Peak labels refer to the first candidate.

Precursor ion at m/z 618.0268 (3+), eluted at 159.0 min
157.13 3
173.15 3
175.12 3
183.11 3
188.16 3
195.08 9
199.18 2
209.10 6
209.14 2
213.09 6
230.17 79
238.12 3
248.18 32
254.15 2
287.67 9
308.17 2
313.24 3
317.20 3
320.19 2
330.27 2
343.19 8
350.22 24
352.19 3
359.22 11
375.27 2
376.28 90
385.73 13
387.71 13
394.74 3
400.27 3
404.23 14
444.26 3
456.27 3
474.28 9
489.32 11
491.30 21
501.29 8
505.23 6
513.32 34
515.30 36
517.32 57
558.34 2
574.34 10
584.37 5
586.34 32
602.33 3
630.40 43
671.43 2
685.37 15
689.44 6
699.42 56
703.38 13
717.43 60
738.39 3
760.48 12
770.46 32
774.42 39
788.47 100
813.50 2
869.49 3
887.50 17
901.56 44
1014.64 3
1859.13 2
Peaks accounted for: 376.28 y1 +K(tmt), 491.30 y2 +D, 317.20 b1 +(tmt)-S, 404.23 b2 +S, 517.32 b3 +L, 630.40 b4 +L, 717.43 b5 +S, 788.47 b6 +A, 901.56 b7 +L, 1014.64 b8 +L, 474.28 y2-NH3, 574.34 y3-CH4SO, 703.38 y4-CH4SO, 774.42 y5-CH4SO, 887.50 y6-CH4SO, 699.42 b5-H2O, 770.46 b6-H2O, 489.32 a3, 689.44 a5, 760.48 a6, 230.17 whole tag
Sequences that fit:
  (tmt)-SSLLSALLAEM(ox)DK(tmt) [90%]
Monoisotopic mass: 1851.0429 Da
Backbone bonds with an ion: 10 of 12
Protein's organism: Homo sapiens
Order not fixed by the main ion series: A9-M11

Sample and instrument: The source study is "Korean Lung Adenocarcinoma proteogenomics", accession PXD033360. Origin (species): Homo sapiens. Sample conditions: material: lung tissue; clinical group: never-smoker lung adenocarcinoma without EGFR or ALK alteration; extract: tryptic peptides, high-pH reversed-phase fraction, global proteome; fraction: 1. Digestion: trypsin. Run on Q Exactive, fragmented with HCD.